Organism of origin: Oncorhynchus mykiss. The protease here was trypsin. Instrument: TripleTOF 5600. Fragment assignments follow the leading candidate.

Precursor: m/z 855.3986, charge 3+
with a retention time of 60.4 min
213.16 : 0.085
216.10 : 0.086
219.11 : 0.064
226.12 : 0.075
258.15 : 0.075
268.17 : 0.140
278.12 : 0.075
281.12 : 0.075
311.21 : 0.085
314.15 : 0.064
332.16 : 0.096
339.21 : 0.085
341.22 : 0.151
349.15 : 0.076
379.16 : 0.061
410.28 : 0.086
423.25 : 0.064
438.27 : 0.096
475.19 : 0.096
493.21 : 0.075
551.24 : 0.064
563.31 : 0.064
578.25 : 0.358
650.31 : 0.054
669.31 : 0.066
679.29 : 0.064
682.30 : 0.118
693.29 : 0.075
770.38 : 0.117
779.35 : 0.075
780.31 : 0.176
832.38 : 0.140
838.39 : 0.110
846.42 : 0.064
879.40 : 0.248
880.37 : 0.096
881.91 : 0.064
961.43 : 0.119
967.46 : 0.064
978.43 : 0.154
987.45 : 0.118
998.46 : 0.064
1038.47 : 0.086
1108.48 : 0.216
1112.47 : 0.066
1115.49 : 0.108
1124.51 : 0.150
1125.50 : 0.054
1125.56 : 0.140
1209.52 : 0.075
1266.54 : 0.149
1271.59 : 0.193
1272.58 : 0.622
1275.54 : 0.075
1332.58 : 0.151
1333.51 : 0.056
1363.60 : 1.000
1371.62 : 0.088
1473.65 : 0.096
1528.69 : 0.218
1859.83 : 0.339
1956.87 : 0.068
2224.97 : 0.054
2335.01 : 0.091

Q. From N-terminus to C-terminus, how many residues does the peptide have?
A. It has 22 residues.

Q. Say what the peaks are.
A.
213.16	b2
314.15	PSF-18 internal
332.16	PSF internal
341.22	b3
379.16	QSY internal
551.24	PVGC[Carbamidomethyl]H internal
578.25	y4
693.29	y5
780.31	y6
838.39	y14(2+)
881.91	y15(2+)
961.43	y8-17
978.43	y8
987.45	y17(2+)
1112.47	y19(2+)
1115.49	y9
1275.54	y10
1332.58	y11
1528.69	y13
1859.83	y16
1956.87	y17-17
2335.01	y20-17

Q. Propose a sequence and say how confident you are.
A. VIQSYNPSFPVGC[Carbamidomethyl]HVVSDC[Carbamidomethyl]GWR, near certain

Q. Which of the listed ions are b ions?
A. b2 and b3.

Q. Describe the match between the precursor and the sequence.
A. Calculated m/z 855.3985 implies an error of +0.1 ppm.

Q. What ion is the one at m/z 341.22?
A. m/z 341.22 is due to b3, that is, the first 3 residues (VIQ), charge 1+.